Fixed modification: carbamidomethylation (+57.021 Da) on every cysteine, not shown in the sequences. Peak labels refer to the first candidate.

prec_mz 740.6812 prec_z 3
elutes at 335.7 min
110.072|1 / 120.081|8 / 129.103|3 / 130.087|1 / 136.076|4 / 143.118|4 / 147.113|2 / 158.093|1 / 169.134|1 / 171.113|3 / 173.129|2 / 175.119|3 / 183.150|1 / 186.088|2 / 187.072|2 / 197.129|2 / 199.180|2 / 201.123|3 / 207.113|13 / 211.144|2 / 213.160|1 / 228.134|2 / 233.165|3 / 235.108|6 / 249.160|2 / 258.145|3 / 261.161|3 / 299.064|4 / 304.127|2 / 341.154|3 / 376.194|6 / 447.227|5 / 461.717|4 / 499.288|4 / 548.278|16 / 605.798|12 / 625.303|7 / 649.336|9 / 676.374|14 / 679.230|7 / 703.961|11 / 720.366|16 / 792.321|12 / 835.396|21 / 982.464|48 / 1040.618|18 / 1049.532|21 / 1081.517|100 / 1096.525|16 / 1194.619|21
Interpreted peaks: y1+ = 175.119, y4+ = 376.194, y5+ = 447.227, y6+ = 548.278, y7+ = 649.336, y8+ = 720.366, y9+ = 835.396, y10+ = 982.464, y11+ = 1081.517, y12+ = 1194.619, b2+ = 235.108, y1-NH3+ = 158.093, a2+ = 207.113, internal LS-CO = 173.129, internal AGG = 186.088, internal DA = 187.072, internal LS = 201.123, internal IV = 213.160, internal FL-CO = 233.165, internal FL = 261.161, immonium H = 110.072, immonium F = 120.081
Top hit: SFLSCFM(ox)HIVFDATTAGGSR
Conf.: firm
Mods: oxidation on M7
Chemical formula: C97H146N26O30S2
Cleavages seen: 11 of 19
Protein's organism: Toxoplasma gondii

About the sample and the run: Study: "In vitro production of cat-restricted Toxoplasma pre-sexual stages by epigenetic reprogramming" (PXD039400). Species listed for the study: Homo sapiens and Toxoplasma gondii RH. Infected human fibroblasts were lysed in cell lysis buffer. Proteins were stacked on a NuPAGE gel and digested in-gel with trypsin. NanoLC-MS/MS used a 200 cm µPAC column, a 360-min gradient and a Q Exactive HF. Sample details: strain: RH AP2XII-1 mAID / AP2XI-2 mAID; material: infected human foreskin fibroblast cells; genotype: AP2XII-1 and AP2XI-2 conditional double knockdown (auxin-inducible degron); treatment: indole-3-acetic acid (AP2 depletion); time: 48 h; medium: DMEM with 10% fetal bovine serum. The proteins underwent trypsin digestion. Mass spectrometer: Q Exactive HF.